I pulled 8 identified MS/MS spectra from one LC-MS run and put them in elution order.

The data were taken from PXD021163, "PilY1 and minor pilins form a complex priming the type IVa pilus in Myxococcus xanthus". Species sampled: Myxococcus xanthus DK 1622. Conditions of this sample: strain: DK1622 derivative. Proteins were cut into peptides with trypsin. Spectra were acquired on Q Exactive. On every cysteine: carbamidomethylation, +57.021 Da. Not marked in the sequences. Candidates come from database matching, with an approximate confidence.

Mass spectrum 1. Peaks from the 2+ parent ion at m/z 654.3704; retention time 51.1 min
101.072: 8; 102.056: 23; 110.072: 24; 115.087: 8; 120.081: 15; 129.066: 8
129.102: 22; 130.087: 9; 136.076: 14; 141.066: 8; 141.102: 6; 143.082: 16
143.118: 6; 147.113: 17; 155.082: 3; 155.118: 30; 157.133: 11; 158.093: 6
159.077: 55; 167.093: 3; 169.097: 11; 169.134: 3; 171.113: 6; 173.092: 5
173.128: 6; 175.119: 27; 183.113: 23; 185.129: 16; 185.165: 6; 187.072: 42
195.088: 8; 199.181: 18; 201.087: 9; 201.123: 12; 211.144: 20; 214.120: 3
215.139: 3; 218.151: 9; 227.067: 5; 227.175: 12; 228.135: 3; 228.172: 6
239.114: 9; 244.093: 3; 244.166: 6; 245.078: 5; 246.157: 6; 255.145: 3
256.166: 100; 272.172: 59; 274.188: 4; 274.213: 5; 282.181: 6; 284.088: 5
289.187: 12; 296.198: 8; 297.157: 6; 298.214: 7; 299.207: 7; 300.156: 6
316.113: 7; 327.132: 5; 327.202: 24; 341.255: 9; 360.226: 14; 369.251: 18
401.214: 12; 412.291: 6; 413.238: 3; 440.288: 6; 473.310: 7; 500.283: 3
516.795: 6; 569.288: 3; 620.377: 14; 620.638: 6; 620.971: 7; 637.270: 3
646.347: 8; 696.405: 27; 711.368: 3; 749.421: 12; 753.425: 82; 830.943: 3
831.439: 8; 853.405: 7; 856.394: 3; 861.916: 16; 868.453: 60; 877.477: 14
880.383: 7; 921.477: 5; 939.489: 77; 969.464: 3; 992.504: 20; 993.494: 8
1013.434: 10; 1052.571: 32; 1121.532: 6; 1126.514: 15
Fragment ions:
102.056: imm(E)
115.087: a2
143.082: b2
158.093: y1-NH3
175.119: y1
228.172: a3
244.093: int. ADG
255.145: y2-NH3
256.166: b3
272.172: y2
296.198: int. PVV
298.214: int. AIL
300.156: int. LAD
341.255: a4
369.251: b4
401.214: y3
412.291: a5
413.238: int. ILAD
440.288: b5
500.283: y4
696.405: y6
753.425: y7
868.453: y8
921.477: y9-H2O
939.489: y9
1052.571: y10
Peptide: AAILADGPVVEPR
Estimated confidence: firm, 99%
Cleavages seen: 10 of 12 | From protein: Sigma-54 dependent DNA-binding response regulator (MXAN_4196, Q1D4Q2) | Order not fixed by the main ion series: P8-V9

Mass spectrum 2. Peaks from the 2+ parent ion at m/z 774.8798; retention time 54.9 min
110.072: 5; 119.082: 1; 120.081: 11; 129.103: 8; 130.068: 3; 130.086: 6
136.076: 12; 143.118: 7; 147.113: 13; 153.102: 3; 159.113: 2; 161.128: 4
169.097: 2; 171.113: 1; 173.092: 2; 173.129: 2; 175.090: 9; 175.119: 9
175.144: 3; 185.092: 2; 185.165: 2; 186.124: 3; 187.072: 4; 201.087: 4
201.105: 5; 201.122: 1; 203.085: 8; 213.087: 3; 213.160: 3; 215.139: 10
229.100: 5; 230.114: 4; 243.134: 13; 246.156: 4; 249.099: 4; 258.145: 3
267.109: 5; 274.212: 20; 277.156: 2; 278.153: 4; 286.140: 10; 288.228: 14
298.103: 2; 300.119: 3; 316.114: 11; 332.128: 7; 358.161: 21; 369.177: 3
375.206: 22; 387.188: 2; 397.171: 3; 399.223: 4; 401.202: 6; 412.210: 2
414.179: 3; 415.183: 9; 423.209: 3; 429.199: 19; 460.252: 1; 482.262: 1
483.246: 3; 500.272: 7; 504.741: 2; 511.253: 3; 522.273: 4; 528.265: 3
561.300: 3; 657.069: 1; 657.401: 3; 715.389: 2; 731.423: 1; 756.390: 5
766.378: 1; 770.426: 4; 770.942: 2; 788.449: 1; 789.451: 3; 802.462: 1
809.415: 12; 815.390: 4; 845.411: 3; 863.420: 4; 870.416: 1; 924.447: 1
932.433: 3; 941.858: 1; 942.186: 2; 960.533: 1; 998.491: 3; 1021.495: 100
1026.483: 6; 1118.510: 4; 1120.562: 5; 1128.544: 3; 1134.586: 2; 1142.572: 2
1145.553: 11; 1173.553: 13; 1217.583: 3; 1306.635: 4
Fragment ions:
120.081: imm(F)
175.119: y1
215.139: a2
243.134: b2
258.145: int. TGV
286.140: int. DAV
298.103: int. EDA-H2O
316.114: int. EDA
358.161: b3
387.188: int. TGVE
401.202: a4
415.183: int. EDAV
429.199: b4
460.252: y4
500.272: a5
511.253: y9++
528.265: b5
561.300: y5
809.415: y7
924.447: y8
1021.495: y9
1120.562: y10
1306.635: y12
Peptide: LEDAVPDTFTGVER
Estimated confidence: firm, 99%
Cleavages seen: 9 of 13 | From protein: Metallophosphoesterase (MXAN_5467, Q1D163) | Order not fixed by the main ion series: L1-E2, T8-F9, G11-E13

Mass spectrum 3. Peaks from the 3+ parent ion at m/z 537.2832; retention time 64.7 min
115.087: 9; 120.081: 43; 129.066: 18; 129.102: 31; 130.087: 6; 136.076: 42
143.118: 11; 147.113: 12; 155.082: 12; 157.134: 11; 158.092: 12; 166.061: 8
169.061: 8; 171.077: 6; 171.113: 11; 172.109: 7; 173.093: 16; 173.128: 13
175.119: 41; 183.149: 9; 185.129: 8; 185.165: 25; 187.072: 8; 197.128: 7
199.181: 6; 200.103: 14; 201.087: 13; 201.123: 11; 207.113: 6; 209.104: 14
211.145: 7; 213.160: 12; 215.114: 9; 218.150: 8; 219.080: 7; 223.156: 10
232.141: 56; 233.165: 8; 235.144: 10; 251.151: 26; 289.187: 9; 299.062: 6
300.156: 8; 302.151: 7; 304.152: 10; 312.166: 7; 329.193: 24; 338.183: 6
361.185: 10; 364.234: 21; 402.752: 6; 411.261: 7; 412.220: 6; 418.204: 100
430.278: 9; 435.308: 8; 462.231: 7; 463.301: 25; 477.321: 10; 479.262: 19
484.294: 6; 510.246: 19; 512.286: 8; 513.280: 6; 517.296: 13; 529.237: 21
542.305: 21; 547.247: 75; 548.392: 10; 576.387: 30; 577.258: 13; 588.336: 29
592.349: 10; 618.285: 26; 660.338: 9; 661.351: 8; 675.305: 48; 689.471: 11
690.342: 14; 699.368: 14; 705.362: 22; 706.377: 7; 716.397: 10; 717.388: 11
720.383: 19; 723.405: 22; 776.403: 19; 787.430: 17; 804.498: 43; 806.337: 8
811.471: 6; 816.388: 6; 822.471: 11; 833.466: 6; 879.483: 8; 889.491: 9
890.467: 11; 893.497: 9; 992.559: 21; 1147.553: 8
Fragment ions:
158.092: y1-NH3
175.119: y1
185.165: a2
213.160: b2
215.114: y2-NH3
232.141: y2
361.185: y3
364.234: int. LIH
402.752: b7++
418.204: y4
435.308: a4
463.301: b4
477.321: int. LIHL
479.262: int. HLID
529.237: y5-H2O
547.247: y5
548.392: a5
576.387: b5
618.285: y6
675.305: y7
689.471: b6
690.342: y13-H2O++
804.498: b7
992.559: b9
1147.553: y11
Peptide: VLIHLIDMGAEGEGR
Estimated confidence: firm, 99%
Cleavages seen: 12 of 14 | From protein: GTPase Obg (obg, Q1DC95) | Order not fixed by the main ion series: V1-L2, I3-H4
Likely co-fragmented peptide: VPLTPASGVAQAVEAAK/3 at m/z 536.97, with y1 147.113, b2 197.128, y2 218.150, y3 289.187, b4 411.261, y5 517.296, y6 588.336, y7 716.397, b8 723.405, y8 787.430, b9 822.471

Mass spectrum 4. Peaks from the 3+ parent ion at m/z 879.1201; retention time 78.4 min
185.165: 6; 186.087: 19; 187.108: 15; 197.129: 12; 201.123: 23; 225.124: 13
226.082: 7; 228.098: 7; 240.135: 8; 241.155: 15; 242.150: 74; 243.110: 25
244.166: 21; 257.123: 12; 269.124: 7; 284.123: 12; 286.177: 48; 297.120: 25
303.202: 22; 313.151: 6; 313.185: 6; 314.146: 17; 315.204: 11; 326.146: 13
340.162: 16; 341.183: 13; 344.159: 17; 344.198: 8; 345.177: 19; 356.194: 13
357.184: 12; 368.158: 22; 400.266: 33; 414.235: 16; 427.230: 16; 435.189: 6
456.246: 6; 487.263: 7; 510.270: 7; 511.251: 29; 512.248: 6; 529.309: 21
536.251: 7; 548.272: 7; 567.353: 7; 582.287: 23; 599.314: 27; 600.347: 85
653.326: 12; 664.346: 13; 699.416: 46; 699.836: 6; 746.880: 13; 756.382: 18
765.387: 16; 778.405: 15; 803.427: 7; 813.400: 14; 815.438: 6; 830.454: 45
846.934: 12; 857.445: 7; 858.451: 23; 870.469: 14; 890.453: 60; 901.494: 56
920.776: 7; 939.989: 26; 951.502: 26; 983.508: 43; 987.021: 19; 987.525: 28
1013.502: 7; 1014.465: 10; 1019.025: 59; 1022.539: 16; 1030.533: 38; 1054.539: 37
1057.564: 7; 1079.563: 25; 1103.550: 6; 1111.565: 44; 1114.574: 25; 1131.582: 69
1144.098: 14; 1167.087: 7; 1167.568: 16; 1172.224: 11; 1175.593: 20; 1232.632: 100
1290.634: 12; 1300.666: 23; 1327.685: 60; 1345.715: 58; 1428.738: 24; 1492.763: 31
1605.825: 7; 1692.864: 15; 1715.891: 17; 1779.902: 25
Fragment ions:
186.087: int. NA
187.108: int. SV
201.123: int. SL
242.150: int. LQ
243.110: int. QN
244.166: y2
257.123: int. NAA
286.177: b3
313.185: int. ALQ
314.146: int. QNA
344.159: int. NAAS
345.177: int. ASVS
356.194: int. LQN
400.266: y3
414.235: b4
427.230: int. ALQN
435.189: int. SSLM[+15.9949]
510.270: b5-H2O
511.251: b5-NH3
529.309: y4
582.287: b6-NH3
599.314: b6
600.347: y5
653.326: b7-NH3
699.416: y6
746.880: y13++
803.427: y14++
830.454: y7
846.934: y15++
858.451: y16-CH4SO++
890.453: y16++
901.494: y8
939.989: y17++
951.502: y18-CH4SO++
983.508: y18++
987.021: y19-CH4SO++
987.525: y19-CH4SO++ 13C
1013.502: b11-NH3
1019.025: y19++
1022.539: y20-CH4SO++
1054.539: y20++
1079.563: y21-CH4SO++
1111.565: y21++
1131.582: y10
1167.087: y22-NH3++
1175.593: y22++
1232.632: y11
1290.634: b13
1345.715: y12
1492.763: y13
1605.825: b16
1692.864: y15
1715.891: y16-CH4SO
1779.902: y16
Peptide: TALQNAASVSSLM[+15.9949]LTTEAMVAERPK
Estimated confidence: firm, 99%
Cleavages seen: 21 of 24 | From protein: Chaperonin GroEL 2 (groEL2, Q1D2S1) | Order not fixed by the main ion series: T1-L3, P24-K25

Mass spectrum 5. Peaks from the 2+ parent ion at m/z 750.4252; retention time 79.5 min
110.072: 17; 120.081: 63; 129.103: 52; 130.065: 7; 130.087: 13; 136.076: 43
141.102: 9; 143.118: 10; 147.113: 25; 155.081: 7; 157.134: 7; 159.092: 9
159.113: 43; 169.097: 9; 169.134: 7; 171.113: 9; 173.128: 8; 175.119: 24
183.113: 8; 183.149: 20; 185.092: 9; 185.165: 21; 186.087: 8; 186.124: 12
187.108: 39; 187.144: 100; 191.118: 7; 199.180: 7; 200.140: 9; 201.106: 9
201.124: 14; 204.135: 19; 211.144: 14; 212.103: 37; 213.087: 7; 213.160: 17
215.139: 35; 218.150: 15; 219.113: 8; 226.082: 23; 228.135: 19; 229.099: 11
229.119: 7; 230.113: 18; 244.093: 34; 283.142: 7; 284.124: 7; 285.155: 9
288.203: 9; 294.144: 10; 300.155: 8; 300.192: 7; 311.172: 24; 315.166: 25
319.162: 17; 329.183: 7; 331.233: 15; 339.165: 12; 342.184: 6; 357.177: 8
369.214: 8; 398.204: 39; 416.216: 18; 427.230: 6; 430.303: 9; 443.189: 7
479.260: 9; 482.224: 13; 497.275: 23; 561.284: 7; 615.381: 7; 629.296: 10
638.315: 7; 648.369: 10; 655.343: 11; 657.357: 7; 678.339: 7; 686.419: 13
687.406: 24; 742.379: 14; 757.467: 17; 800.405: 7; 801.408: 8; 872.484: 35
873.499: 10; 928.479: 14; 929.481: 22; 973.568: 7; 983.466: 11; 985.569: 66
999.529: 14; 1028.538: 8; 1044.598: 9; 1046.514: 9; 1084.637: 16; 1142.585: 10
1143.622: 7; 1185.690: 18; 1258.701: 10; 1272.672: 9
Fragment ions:
129.103: y1-H2O
130.087: y1-NH3
147.113: y1
159.113: a2
169.097: b2-H2O
187.108: b2
200.140: y2-H2O
201.124: y2-NH3
218.150: y2
285.155: int. NAV
300.155: int. LDA
311.172: int. VQT-H2O
315.166: b3
329.183: int. VQT
331.233: y3
398.204: b4-H2O
416.216: b4
430.303: y4
497.275: b5-H2O
615.381: y6
648.369: y13-H2O++
686.419: y7
872.484: y9
985.569: y10
1084.637: y11
1185.690: y12
Peptide: SVQTVLDAANAVIAK
Estimated confidence: firm, 99%
Cleavages seen: 11 of 14 | From protein: DNA 3'-5' helicase (MXAN_1992, Q1DAU6) | Order not fixed by the main ion series: S1-V2, D7-A8, N10-A11

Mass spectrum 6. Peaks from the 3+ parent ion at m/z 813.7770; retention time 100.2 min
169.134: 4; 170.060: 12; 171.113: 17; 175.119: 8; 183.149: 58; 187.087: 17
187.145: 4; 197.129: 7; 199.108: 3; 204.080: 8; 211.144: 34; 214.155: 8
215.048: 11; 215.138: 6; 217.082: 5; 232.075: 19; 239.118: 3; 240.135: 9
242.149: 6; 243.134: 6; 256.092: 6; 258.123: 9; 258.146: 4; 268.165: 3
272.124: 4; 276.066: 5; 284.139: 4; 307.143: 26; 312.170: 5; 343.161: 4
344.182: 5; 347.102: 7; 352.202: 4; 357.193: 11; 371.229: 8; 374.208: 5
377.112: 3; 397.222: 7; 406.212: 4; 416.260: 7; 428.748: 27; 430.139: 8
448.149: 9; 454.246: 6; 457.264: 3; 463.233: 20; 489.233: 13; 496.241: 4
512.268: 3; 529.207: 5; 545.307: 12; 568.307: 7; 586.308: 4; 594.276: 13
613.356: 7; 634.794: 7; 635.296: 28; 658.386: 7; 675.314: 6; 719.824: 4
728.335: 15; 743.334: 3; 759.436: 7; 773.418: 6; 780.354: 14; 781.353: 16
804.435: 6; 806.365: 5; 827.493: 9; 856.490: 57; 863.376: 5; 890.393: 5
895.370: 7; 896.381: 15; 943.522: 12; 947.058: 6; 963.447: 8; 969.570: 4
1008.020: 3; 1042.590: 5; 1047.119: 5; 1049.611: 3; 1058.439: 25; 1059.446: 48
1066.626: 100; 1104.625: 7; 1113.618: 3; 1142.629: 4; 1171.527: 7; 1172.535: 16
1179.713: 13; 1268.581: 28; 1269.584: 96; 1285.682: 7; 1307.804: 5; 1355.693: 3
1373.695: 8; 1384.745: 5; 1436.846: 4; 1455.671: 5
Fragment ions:
175.119: y1
204.080: a2
232.075: b2
242.149: int. AVA
344.182: int. TLE
347.102: b3
371.229: int. IEK
377.112: int. CDT
416.260: y4
428.748: y8++
430.139: b4-H2O
448.149: b4
457.264: int. TLEI
512.268: int. PTLEA
529.207: b5-H2O
545.307: y5
658.386: y6
743.334: b7-H2O
759.436: y7
856.490: y8
890.393: b8
947.058: y17++
969.570: y9
1047.119: y19++
1066.626: y10
1104.625: y20++
1179.713: y11
1307.804: y12
1355.693: b12-H2O
1373.695: b12
1436.846: y13
Peptide: ACDTVTLEIEKIPLPTLEAVAR
Estimated confidence: firm, 99%
Cleavages seen: 16 of 21 | From protein: N5-carboxyaminoimidazole ribonucleotide synthase (purK, Q1D9C0) | Order not fixed by the main ion series: A1-C2, T6-E8, A19-A21
Likely co-fragmented peptide: VAWPIYDWMGVCK/2 at m/z 812.89, with b2 171.113, y2 307.143, b3 357.193, y3 406.212, b4 454.246, y4 463.233, y5 594.276, y6 780.354, y8 1058.439, y9 1171.527, y10 1268.581

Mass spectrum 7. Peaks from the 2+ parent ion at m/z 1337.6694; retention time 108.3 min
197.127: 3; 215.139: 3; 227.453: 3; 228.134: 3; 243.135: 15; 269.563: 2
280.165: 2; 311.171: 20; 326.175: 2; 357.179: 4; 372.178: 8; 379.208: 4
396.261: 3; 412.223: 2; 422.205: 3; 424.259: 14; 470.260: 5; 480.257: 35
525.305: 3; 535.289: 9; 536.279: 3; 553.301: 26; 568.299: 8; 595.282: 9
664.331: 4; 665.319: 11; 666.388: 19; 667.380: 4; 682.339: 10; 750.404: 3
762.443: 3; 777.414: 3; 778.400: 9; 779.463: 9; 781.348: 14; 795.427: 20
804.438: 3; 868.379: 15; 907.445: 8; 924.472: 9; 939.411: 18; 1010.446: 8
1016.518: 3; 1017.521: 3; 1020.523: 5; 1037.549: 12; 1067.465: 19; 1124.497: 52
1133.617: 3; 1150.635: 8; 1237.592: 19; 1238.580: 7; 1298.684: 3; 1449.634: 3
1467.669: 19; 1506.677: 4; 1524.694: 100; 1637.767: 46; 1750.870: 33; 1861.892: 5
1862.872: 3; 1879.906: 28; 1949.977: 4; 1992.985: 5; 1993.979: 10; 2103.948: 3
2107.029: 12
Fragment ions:
197.127: int. PV
215.139: a2
228.134: int. NL
243.135: b2
311.171: int. PVN
357.179: int. NLE
372.178: b3
379.208: y3
424.259: int. PVNL
470.260: int. NLEL
480.257: y4
553.301: int. PVNLE
568.299: b5
595.282: y5
664.331: b6-H2O
665.319: b6-NH3
682.339: b6
777.414: b7-H2O
778.400: b7-NH3
781.348: y7
795.427: b7
868.379: y8
907.445: b8-NH3
924.472: b8
939.411: y9
1010.446: y10
1020.523: b9-NH3
1037.549: b9
1067.465: y11
1124.497: y12
1133.617: b10-NH3
1150.635: b10
1237.592: y13
1467.669: y15
1506.677: y16-H2O
1524.694: y16
1637.767: y17
1750.870: y18
1861.892: y19-H2O
1862.872: y19-NH3
1879.906: y19
1992.985: y20
1993.979: y20 13C
2107.029: y21
Peptide: LEEPVNLELLGETLGGAASGEDTGFR
Estimated confidence: firm, 99%
Cleavages seen: 19 of 25 | From protein: Ribosomal protein L32p (MXAN_4774, Q1D337) | Order not fixed by the main ion series: L1-E2, P4-V5, E12-T13, G20-E21, G24-R26

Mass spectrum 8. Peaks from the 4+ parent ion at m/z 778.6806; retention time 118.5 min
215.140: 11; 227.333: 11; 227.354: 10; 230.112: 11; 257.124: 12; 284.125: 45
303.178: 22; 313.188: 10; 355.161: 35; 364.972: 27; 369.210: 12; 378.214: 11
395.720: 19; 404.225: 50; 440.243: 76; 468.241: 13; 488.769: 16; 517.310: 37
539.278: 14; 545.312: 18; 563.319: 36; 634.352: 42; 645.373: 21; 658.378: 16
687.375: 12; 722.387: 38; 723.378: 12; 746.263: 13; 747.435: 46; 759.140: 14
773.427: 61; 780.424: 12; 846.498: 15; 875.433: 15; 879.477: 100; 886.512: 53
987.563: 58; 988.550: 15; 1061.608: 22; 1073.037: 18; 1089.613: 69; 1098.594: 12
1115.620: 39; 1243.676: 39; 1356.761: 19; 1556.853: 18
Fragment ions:
215.140: int. TL
230.112: int. QT
257.124: int. QQ
284.125: int. PAD
303.178: y2
313.188: int. LAQ
355.161: int. PADA
369.210: b7++
378.214: y6-H2O++
395.720: b8-H2O++
404.225: y3
440.243: b9++
488.769: b10++
517.310: y4
545.312: b11++
645.373: y5
722.387: b15++
773.427: y6
879.477: b9
886.512: y7
987.563: y8
1089.613: b11
1098.594: y9-NH3
1115.620: y9
1243.676: y10
1356.761: y11
1556.853: b16
Peptide: VRGHVTSAAPLPADALAQLQQTLQQLTQR
Estimated confidence: firm, 99%
Cleavages seen: 16 of 28 | From protein: ATP synthase subunit delta (atpH, Q1CWT4) | Order not fixed by the main ion series: V1-S7, P12-A15, A17-Q18, Q28-R29